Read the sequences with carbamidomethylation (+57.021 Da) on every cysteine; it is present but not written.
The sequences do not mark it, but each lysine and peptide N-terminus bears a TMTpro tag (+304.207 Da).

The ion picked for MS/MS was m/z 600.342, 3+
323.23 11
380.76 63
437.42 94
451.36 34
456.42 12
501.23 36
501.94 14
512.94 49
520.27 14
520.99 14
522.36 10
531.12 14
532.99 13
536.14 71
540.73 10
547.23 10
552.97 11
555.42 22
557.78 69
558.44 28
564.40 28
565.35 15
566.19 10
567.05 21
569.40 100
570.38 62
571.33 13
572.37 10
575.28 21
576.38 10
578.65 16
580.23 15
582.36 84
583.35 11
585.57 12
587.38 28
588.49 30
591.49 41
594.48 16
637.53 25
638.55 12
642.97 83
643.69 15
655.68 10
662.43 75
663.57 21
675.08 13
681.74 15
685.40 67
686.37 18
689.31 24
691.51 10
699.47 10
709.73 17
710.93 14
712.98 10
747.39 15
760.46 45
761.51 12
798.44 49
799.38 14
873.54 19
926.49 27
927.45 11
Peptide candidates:
1. NGVNALQLDPALNR | 99%
Modified residues: only the fixed ones
Calculated mass: 1798.0022 Da
Explained intensity: 34%
Cleavages seen: 9 of 13
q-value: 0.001
Taxon: Rattus norvegicus
Order taken from the database: N1-G2, P10-A11, L12-R14
What each peak is: 662.43 = y(12) 2+, 557.78 = b(8) 2+, 685.40 = y(6), 570.38 = y(5), 798.44 = y(7), 760.46 = b(5), 501.23 = b(7) 2+, 926.49 = y(8), 689.31 = b(4), 575.28 = b(3), 873.54 = b(6), 686.37 = y(6) 13C, 799.38 = y(7) 13C, 520.27 = y(9) 2+, 571.33 = y(5) 13C, 761.51 = b(5) 13C, 927.45 = y(8) 13C, 699.47 = b(11) 2+, 576.38 = b(3) 13C

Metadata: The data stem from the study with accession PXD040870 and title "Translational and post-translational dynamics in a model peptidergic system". Species sampled: Rattus norvegicus. Sample conditions: strain: Sprague Dawley; material: supraoptic nucleus (neuronal cell bodies); group: treatments mixed within TMT plex: control and 48 h water deprivation; fraction: 13. Enzymatic digestion was performed using trypsin. MS instrument: Orbitrap Fusion Lumos | fragmentation: CID. Expect fragment mass errors of up to 0.5 m/z.